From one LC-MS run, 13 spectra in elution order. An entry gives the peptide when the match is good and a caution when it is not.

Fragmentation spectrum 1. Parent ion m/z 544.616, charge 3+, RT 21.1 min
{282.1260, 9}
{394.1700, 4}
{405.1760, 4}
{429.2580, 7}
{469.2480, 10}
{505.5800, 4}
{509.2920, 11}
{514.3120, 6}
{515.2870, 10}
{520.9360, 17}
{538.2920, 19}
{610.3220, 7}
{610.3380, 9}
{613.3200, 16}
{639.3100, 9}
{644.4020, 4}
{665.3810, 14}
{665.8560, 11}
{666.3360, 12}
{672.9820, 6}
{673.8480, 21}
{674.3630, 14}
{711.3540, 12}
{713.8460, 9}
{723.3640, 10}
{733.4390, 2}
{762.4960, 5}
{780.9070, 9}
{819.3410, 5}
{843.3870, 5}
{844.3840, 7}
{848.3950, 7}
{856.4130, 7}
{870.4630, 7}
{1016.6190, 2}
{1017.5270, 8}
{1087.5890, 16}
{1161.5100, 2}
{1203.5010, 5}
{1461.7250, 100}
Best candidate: AVDQMADEKGEVVIK - 90%
Modified residues: none | Backbone bonds with an ion: 5 of 14 | Measured neutral mass: 1630.826 Da
Ions assigned: 644.4020 y6, 1087.5890 y10, 673.8480 y12(2+), 1461.7250 y13, 780.9070 y14(2+), 520.9360 y14(3+)

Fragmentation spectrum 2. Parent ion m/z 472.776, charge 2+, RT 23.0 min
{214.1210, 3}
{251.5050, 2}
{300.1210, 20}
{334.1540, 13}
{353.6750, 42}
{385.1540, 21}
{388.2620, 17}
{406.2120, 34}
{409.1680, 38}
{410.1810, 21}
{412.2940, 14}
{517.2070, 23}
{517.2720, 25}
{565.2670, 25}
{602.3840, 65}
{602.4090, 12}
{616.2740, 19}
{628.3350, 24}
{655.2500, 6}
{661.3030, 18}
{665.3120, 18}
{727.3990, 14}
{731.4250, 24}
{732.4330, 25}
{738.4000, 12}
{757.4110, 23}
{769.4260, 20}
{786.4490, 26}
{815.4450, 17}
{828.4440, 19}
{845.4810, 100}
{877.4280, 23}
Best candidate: VNETLGIKA - 98%
Modified residues: none | Backbone bonds with an ion: 5 of 8 | Measured neutral mass: 943.537 Da
Ions assigned: 388.2620 y4, 602.3840 y6, 731.4250 y7, 845.4810 y8, 214.1210 b2, 727.3990 b7, 828.4440 y8-NH3, 412.2940 int(LGIK)

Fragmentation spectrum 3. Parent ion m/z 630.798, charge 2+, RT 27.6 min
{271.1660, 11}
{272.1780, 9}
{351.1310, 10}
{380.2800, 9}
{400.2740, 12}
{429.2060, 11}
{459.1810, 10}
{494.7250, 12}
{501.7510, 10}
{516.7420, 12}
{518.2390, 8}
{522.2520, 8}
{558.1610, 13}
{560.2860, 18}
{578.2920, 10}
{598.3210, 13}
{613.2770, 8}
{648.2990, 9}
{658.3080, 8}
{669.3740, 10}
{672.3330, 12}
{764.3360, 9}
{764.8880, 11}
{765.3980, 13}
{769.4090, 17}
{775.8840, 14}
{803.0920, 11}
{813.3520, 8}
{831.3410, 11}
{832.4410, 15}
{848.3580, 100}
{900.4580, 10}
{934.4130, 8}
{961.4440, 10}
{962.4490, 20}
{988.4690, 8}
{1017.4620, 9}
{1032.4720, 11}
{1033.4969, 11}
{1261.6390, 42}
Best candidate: DLAISNEMDPR - 90%
Modified residues: none | Backbone bonds with an ion: 4 of 10 | Measured neutral mass: 1259.581 Da
Ions assigned: 518.2390 y4, 848.3580 y7, 961.4440 y8, 1032.4720 y9, 516.7420 y9(2+)

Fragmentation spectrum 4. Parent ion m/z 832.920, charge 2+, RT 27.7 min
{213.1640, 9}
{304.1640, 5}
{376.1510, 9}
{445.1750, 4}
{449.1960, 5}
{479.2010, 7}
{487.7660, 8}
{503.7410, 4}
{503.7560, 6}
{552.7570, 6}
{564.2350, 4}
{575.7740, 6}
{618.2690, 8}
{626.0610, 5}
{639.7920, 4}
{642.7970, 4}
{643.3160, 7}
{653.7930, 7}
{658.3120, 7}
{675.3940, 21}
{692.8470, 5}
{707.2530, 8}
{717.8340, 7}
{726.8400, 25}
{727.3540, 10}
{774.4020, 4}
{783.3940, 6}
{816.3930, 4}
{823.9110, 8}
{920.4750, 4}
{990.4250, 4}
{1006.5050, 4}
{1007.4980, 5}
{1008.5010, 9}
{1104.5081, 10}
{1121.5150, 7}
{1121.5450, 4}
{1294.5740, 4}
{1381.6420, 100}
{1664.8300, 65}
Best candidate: VLAPYDSEDARGLMK - 99%
Modified residues: none | Backbone bonds with an ion: 7 of 14 | Measured neutral mass: 1663.825 Da
Ions assigned: 675.3940 y6, 1006.5050 y9, 503.7560 y9(2+), 1121.5150 y10, 642.7970 y11(2+), 1381.6420 y12, 726.8400 y13(2+), 783.3940 y14(2+), 213.1640 b2, 990.4250 b9, 1104.5081 y10-NH3, 552.7570 y10-NH3(2+), 717.8340 y13-H2O(2+), 823.9110 parent-H2O(2+), 1664.8300 parent, 376.1510 int(PYD), 707.2530 int(PYDSED)

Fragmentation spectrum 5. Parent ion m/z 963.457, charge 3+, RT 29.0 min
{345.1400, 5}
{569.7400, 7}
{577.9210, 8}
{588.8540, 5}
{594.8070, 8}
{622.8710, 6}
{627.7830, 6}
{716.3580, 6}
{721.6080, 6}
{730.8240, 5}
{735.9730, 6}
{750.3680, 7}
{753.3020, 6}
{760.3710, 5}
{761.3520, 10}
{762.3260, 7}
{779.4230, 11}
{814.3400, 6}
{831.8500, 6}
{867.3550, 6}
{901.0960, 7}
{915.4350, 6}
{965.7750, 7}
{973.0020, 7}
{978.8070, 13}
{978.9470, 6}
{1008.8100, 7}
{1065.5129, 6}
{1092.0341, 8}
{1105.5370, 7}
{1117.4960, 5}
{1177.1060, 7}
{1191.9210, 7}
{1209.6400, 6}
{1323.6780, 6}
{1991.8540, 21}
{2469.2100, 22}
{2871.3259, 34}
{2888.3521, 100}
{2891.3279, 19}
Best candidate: TSSSGSSSVAEATHVPSEQLSVVEDGGQR - 60%
Measured neutral mass: 2887.349 Da
Ions assigned: 760.3710 y7, 2469.2100 y24, 345.1400 b4-H2O, 762.3260 b9-H2O, 1105.5370 b23-H2O(2+), 2888.3521 parent

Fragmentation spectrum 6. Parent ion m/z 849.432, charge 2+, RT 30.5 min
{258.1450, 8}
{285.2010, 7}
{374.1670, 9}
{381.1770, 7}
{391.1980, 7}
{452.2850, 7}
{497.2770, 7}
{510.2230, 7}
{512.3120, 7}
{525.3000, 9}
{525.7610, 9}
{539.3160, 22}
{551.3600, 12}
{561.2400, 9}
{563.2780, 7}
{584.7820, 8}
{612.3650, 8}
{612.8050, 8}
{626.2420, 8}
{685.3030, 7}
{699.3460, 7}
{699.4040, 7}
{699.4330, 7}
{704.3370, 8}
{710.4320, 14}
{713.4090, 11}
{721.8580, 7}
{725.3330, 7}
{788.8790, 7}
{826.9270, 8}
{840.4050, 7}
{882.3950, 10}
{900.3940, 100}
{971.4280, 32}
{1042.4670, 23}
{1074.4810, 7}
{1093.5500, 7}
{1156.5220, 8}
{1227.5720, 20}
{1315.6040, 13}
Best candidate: LGLVSSVAAPPEGEDEK - 90%
Modified residues: none | Backbone bonds with an ion: 4 of 16 | Measured neutral mass: 1696.849 Da
Ions assigned: 900.3940 y8, 971.4280 y9, 1042.4670 y10, 1315.6040 y13, 258.1450 y2-H2O, 882.3950 y8-H2O, 452.2850 b5-H2O, 539.3160 b6-H2O, 381.1770 int(PPEG), 510.2230 int(PPEGE)

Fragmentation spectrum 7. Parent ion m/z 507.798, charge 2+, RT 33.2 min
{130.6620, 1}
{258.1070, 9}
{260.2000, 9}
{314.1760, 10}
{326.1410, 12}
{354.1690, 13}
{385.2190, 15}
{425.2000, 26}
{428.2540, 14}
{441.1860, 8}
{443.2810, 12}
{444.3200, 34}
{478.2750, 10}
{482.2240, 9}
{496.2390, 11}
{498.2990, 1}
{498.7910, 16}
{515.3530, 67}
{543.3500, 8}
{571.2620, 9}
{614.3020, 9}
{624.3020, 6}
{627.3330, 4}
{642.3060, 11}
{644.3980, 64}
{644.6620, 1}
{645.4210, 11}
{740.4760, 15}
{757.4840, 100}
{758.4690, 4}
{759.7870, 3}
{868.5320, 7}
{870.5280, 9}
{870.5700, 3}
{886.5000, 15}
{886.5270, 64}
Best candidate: GAELEAALLK - 99%
Modified residues: none | Backbone bonds with an ion: 7 of 9 | Measured neutral mass: 1013.581 Da
Ions assigned: 260.2000 y2, 444.3200 y4, 515.3530 y5, 644.3980 y6, 757.4840 y7, 886.5270 y8, 258.1070 b3, 571.2620 b6, 642.3060 b7, 482.2240 b5-H2O, 624.3020 b7-H2O, 498.7910 parent-H2O(2+)

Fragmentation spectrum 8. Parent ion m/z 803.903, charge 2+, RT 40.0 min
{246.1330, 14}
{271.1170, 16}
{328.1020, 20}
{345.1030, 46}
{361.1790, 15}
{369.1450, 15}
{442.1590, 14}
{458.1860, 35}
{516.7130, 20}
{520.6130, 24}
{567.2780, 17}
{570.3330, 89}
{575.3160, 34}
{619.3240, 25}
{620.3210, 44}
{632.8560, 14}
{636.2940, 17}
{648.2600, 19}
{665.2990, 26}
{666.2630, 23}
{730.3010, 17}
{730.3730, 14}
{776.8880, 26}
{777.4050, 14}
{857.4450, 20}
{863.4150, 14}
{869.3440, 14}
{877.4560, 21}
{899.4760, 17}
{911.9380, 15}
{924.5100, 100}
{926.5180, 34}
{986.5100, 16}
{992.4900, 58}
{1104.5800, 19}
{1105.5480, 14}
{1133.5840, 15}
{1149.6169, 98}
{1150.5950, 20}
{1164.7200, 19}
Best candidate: DNDLPGAPAWPANLR - 90%
Modified residues: none | Backbone bonds with an ion: 4 of 14 | Measured neutral mass: 1605.791 Da
Ions assigned: 570.3330 y5, 924.5100 y8, 1149.6169 y11, 575.3160 y11(2+), 345.1030 b3, 458.1860 b4, 665.2990 b7-H2O, 666.2630 b7-NH3

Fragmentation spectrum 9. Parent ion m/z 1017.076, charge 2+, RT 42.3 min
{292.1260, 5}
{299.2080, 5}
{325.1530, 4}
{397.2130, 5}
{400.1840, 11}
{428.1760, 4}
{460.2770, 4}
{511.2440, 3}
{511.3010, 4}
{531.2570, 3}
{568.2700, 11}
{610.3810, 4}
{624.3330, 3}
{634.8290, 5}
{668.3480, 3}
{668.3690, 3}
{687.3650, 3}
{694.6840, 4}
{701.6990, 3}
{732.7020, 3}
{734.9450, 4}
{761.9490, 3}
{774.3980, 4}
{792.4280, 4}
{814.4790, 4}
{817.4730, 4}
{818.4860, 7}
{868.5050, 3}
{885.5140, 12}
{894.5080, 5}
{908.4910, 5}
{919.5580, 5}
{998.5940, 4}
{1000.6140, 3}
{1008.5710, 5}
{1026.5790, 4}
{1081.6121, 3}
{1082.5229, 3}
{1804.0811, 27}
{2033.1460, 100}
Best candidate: GGDPALGPSALVLAPTRELAK - 90%
Modified residues: none | Backbone bonds with an ion: 9 of 20 | Measured neutral mass: 2032.137 Da
Ions assigned: 460.2770 y4, 814.4790 y7, 885.5140 y8, 998.5940 y9, 761.9490 y15(2+), 818.4860 y16(2+), 1804.0811 y18, 511.2440 b6, 568.2700 b7, 908.4910 b19(2+), 868.5050 y8-NH3, 1008.5710 parent-NH3(2+), 668.3690 int(PTRELA)

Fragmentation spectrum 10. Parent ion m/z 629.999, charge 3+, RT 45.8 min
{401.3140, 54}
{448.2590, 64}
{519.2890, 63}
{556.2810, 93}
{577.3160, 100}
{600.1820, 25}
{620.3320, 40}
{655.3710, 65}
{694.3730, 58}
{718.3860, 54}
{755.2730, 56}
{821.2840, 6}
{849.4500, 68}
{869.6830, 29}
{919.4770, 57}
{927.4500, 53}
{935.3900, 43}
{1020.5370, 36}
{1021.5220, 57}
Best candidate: AAAEAAAQALTADLTAATTR - 90%
Modified residues: none | Backbone bonds with an ion: 6 of 19 | Measured neutral mass: 1886.975 Da
Ions assigned: 448.2590 y4, 519.2890 y5, 620.3320 y6, 919.4770 y9, 1020.5370 y10, 556.2810 b7

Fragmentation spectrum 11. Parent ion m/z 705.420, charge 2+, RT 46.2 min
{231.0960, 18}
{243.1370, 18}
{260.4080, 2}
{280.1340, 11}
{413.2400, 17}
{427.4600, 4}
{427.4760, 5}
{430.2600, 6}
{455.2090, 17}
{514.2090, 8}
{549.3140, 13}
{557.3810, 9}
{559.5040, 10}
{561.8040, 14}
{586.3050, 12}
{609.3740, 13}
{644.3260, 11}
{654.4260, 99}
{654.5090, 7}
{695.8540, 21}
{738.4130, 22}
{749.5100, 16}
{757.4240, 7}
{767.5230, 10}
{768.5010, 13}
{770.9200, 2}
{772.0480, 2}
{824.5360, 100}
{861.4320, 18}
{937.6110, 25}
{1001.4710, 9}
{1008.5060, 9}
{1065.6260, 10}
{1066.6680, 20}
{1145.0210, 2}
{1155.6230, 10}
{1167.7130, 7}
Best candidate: LETEIGIPIVVAR - 99%
Modified residues: none | Backbone bonds with an ion: 8 of 12 | Measured neutral mass: 1408.825 Da
Ions assigned: 557.3810 y5, 654.4260 y6, 767.5230 y7, 824.5360 y8, 937.6110 y9, 1066.6680 y10, 1167.7130 y11, 243.1370 b2, 586.3050 b5, 1065.6260 b10, 455.2090 b4-H2O, 738.4130 b7-H2O, 413.2400 int(EIGI)

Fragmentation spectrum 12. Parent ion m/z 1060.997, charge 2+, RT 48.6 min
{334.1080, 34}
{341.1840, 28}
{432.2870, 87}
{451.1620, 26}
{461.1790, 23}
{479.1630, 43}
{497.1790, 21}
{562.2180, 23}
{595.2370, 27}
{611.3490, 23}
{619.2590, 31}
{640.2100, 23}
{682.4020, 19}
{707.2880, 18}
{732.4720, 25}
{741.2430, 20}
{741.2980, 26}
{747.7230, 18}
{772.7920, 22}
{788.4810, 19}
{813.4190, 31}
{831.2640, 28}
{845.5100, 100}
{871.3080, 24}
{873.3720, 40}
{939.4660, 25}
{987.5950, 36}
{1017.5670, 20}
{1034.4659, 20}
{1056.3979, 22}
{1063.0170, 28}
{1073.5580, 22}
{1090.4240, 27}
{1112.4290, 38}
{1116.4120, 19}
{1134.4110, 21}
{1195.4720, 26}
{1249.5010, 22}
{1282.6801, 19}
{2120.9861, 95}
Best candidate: MDSYVDEFM[+15.9949]AAGGSLVTLAK - 90%
Modified residues: oxidation on M9 | Backbone bonds with an ion: 6 of 19 | Measured neutral mass: 2119.979 Da
Ions assigned: 432.2870 y4, 788.4810 y8, 845.5100 y9, 987.5950 y11, 334.1080 b3, 497.1790 b4, 1134.4110 b9, 479.1630 b4-H2O, 1116.4120 b9-H2O, 2120.9861 parent

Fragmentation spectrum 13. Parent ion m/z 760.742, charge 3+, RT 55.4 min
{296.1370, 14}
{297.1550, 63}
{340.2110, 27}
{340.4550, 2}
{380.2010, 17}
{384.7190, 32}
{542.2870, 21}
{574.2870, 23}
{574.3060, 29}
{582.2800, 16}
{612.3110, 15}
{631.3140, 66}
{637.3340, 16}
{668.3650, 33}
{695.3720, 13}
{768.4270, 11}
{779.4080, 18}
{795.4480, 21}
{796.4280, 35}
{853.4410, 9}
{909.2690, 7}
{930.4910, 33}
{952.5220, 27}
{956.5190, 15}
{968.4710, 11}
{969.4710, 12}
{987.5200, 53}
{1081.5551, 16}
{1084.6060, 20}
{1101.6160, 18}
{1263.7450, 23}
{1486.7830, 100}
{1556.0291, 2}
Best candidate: TGVEPQAIGDIVIGSVLGPSSQR - 90%
Modified residues: none | Backbone bonds with an ion: 9 of 22 | Measured neutral mass: 2279.204 Da
Ions assigned: 574.2870 y5, 631.3140 y6, 930.4910 y9, 987.5200 y10, 612.3110 b6, 796.4280 b8, 853.4410 b9, 968.4710 b10, 1081.5551 b11, 542.2870 y11-NH3(2+), 779.4080 b8-NH3, 768.4270 a8, 297.1550 int(PQA), 969.4710 b10 isotope

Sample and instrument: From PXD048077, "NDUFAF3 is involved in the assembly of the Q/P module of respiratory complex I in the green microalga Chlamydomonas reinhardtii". The sample was sourced from Chlamydomonas reinhardtii. Experimental condition: material: purified mitochondria; extract: immunoprecipitation eluate. The protease here was trypsin. Instrument: Q Exactive.